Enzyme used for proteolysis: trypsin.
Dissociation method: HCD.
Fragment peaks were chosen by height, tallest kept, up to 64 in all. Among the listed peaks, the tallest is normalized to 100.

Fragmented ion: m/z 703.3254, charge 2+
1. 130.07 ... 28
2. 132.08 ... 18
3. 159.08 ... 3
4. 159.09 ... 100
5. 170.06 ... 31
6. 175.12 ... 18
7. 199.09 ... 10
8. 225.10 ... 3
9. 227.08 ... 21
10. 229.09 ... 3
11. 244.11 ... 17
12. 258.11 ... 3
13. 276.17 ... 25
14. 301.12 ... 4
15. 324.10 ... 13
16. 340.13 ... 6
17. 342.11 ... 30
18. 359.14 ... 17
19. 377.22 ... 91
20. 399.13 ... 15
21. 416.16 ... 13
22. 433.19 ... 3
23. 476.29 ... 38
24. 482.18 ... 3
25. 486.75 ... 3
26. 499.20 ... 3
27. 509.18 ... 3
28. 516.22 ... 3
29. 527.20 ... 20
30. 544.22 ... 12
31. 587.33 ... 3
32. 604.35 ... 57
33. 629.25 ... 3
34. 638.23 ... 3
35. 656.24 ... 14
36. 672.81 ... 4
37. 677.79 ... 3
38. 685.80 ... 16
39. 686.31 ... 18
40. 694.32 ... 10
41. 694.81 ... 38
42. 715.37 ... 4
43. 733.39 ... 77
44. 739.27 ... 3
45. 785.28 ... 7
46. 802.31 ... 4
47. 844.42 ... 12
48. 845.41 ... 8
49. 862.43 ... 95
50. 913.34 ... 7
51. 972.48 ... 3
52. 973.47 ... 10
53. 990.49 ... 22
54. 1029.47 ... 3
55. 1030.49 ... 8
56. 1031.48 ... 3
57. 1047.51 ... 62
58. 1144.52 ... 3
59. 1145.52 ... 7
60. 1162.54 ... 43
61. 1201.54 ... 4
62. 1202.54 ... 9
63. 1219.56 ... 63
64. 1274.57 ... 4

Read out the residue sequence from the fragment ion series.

The precursor is at m/z 703.3254, its charge is 2+, and its neutral mass is 1404.636 Da.

y-ion ladder, read starting at the C-terminus, from H2O plus a proton (19.018):
y1 175.12: +156.10 = R
y2 276.17: +101.05 = T
y3 377.22: +101.05 = T
y4 476.29: +99.07 = V
y5 604.35: +128.06 = Q
y6 733.39: +129.04 = E
y7 862.43: +129.04 = E
y8 990.49: +128.06 = Q
y9 1047.51: +57.02 = G
y10 1162.54: +115.03 = D
y11 1219.56: +57.02 = G
Final y -> MH+: 186.08 = W

From the N-terminus, the b series, with one proton (1.007) as its origin:
b2 244.11: +243.10 = a gap that could be D + K, or D + Q, or E + N, or G + W
b3 359.14: +115.03 = D
b4 416.16: +57.02 = G
b5 544.22: +128.06 = Q
b7 802.31: +258.09 = possibly E + E

So the match is WGDGQEEQVTTR, and its mass works out to 1404.627 Da.

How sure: confident, 99%
Labelled peaks: y1 = 175.12, y2 = 276.17, y3 = 377.22, y4 = 476.29, y5 = 604.35, y6 = 733.39, y7 = 862.43, y8 = 990.49, y9 = 1047.51, y10 = 1162.54, y11 = 1219.56, b2 = 244.11, b3 = 359.14, b4 = 416.16, b5 = 544.22, b7 = 802.31, y7-H2O = 844.42, y7-NH3 = 845.41, y8-H2O = 972.48, y8-NH3 = 973.47, y8-H2O++ = 486.75, y9-NH3 = 1030.49, y10-NH3 = 1145.52, y11-NH3 = 1202.54, b5-NH3 = 527.20, b6-NH3 = 656.24, b7-NH3 = 785.28, b8-NH3 = 913.34, a5 = 516.22, precursor-H2O++ = 694.32, precursor-NH3++ = 694.81, int QE = 258.11, int DGQ = 301.12, imm(W) = 159.09